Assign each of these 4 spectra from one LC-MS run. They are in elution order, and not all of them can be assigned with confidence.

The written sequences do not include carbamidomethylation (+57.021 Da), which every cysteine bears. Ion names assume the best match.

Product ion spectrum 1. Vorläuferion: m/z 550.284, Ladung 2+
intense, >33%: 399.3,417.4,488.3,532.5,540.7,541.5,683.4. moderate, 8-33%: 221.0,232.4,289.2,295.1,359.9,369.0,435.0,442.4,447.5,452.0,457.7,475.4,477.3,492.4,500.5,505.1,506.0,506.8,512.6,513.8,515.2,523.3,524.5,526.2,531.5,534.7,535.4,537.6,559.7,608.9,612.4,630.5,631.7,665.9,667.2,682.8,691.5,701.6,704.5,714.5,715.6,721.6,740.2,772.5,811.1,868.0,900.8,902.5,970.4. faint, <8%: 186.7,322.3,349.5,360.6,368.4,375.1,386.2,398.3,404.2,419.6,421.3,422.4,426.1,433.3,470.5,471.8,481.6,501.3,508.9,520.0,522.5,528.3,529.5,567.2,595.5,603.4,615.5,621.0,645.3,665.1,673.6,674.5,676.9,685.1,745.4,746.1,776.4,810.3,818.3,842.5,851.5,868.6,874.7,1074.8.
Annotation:
289.2: y3
417.4: y5
488.3: y6
630.5: y8
701.6: y9
772.5: y10
422.4: y11++
399.3: b6
612.4: b9
683.4: b10
868.6: b13
523.3: b8-H2O
541.5: precursor-H2O++
Plausible peptides:
- GAAGAAAAAAGAGGR 99%
PTMs: none
Calculated mass: 1098.5530 Da
Share of listed intensity explained: 28%
Protein match: Major ampullate spidroin 3C variant 1 (MaSp3C1, A0A8X6USJ2)
Position in protein: 717-731
Species: Nephila pilipes

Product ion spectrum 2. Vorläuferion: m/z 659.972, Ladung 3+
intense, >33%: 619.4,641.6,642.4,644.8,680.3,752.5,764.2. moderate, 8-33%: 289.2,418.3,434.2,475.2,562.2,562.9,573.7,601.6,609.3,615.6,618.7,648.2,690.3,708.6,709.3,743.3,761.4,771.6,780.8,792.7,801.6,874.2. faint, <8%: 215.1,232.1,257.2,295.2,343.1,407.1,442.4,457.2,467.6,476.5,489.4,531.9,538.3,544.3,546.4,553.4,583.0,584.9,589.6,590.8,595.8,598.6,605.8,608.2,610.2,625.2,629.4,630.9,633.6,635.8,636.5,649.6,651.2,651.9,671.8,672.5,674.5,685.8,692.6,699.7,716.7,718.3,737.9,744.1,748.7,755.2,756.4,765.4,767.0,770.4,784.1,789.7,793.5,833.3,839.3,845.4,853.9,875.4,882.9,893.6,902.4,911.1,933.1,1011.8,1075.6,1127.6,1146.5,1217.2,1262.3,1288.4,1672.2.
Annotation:
232.1: y2
289.2: y3
418.3: y4
475.2: y5
562.2: y6
619.4: y7
690.3: y8
761.4: y9
630.9: y16++
801.6: y21++
882.9: y22++
434.2: b5
718.3: b9
1075.6: b14
538.3: b14++
1146.5: b15
573.7: b15++
609.3: b16++
644.8: b17++
680.3: b18++
708.6: b19++
752.5: b20++
780.8: b21++
215.1: y2-NH3
457.2: y5-H2O
544.3: y6-H2O
743.3: y9-H2O or b20-H2O++
792.7: y21-H2O++ or y21-NH3++
874.2: b23++ or y22-H2O++
Plausible peptides:
- GVGYGP(ox)GGGSGAAAAAAAGSGEGGR 70%
- something unlisted 30%

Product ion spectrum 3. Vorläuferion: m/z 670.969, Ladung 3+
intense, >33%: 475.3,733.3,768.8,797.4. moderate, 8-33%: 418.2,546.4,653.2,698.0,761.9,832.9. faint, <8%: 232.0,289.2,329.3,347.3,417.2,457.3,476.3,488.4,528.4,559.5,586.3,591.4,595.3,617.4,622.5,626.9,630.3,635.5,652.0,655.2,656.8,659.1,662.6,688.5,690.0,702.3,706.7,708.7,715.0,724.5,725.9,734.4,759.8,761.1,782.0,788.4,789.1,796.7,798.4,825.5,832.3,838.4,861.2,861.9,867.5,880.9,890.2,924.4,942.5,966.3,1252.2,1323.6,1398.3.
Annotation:
232.0: y2
417.2: y5
488.4: y6
559.5: y7
630.3: y8
595.3: b6
761.9: b18++
797.4: b19++
861.9: b21++
825.5: y11-H2O
Plausible peptides:
- GYGPGYS(fo)GEGASGAAAAAAGAGGR 25%
- GYGPGYSGEGAS(fo)GAAAAAAGAGGR 10%
- something unlisted 65%
The peaks do not settle the modification site.

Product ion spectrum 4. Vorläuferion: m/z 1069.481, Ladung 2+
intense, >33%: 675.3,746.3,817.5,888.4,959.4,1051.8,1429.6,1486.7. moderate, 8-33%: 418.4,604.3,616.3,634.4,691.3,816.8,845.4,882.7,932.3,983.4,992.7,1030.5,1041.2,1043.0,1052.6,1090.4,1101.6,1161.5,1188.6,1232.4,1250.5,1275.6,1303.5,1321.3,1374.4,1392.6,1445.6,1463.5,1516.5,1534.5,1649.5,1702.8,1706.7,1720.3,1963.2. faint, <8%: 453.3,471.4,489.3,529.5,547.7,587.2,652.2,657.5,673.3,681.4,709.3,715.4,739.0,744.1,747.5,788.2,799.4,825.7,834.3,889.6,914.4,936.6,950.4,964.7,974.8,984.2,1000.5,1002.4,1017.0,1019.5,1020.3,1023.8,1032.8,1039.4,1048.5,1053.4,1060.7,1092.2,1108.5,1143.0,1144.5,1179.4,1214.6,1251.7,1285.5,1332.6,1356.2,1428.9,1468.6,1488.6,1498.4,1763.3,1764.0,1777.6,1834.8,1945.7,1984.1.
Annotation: no ion series assigned
Plausible peptides: none found

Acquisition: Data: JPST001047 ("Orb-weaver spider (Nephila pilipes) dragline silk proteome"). This sample is of Nephila pilipes origin. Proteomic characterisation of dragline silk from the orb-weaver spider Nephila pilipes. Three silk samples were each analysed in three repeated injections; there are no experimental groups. The protease used was trypsin. Acquisition was done on LTQ Orbitrap. MS2 resolution: low (0.5 m/z tolerance).